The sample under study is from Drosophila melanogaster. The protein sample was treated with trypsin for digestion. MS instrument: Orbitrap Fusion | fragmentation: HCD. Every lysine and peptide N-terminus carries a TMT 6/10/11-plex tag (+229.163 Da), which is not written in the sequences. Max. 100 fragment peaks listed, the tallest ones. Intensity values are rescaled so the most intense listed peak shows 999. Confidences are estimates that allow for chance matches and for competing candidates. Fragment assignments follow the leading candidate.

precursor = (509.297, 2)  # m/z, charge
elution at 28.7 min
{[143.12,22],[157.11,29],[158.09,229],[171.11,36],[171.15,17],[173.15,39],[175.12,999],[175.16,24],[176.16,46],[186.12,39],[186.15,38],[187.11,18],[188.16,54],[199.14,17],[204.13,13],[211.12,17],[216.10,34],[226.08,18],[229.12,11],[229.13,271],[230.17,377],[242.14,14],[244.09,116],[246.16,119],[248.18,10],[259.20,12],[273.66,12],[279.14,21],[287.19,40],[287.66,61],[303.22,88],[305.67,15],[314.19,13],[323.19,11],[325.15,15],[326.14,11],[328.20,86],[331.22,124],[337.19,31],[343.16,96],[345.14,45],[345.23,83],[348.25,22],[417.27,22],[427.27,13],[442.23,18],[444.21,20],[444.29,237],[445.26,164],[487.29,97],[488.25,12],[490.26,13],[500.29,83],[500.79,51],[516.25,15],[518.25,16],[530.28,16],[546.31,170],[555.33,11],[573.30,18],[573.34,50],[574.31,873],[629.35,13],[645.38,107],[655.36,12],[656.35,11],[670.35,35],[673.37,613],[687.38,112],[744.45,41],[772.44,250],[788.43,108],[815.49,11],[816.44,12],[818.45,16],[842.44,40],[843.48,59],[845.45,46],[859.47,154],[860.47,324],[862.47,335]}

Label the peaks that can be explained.
| m/z | ion |
|---|---|
| 175.12 | y1 +R |
| 246.16 | y2 +A |
| 345.23 | y3 +V |
| 444.29 | y4 +V |
| 573.34 | y5 +E |
| 687.38 | y6 +N |
| 331.22 | b1 +T |
| 445.26 | b2 +N |
| 574.31 | b3 +E |
| 673.37 | b4 +V |
| 772.44 | b5 +V |
| 843.48 | b6 +A |
| 157.11 | y1-H2O |
| 158.09 | y1-NH3 |
| 229.13 | y2-NH3 |
| 328.20 | y3-NH3 |
| 427.27 | y4-NH3 |
| 555.33 | y5-H2O |
| 670.35 | y6-NH3 |
| 655.36 | b4-H2O |
| 656.35 | b4-NH3 |
| 303.22 | a1 |
| 417.27 | a2 |
| 546.31 | a3 |
| 645.38 | a4 |
| 744.45 | a5 |
| 815.49 | a6 |
| 500.29 | parent-H2O^2+ |
| 500.79 | parent-NH3^2+ |
| 143.12 | internal VA-CO |
| 171.11 | internal VA |
| 171.15 | internal VV-CO |
| 199.14 | internal VV |
| 216.10 | internal NE-CO |
| 226.08 | internal NE-H2O |
| 229.12 | internal EV |
| 244.09 | internal NE |
| 325.15 | internal NEV-H2O |
| 343.16 | internal NEV |
| 442.23 | internal NEVV |
| 230.17 | intact tag |

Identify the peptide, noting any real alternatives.
TNEVVAR
Probability: 0.99

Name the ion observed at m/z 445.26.
m/z 445.26 is labelled b2, which refers to the first 2 residues (TN), charge 1+.